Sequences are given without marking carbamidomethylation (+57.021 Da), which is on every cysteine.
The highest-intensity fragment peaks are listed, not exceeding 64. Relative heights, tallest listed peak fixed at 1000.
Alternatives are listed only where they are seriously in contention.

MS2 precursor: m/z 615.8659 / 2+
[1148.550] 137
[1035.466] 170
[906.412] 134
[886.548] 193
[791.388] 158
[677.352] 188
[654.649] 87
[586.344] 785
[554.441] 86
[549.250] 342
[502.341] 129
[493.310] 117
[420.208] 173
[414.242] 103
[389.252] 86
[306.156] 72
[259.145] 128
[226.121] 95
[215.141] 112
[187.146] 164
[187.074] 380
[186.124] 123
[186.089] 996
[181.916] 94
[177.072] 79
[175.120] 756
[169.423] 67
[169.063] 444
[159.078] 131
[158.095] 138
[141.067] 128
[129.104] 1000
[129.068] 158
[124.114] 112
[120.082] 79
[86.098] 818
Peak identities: nothing assigned
Rank 1: none found

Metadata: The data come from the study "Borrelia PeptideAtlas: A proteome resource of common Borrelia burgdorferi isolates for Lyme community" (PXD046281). This sample is of Borreliella burgdorferi origin. Conditions of this sample: strain: B31; time: stationary phase; method: Q Exactive.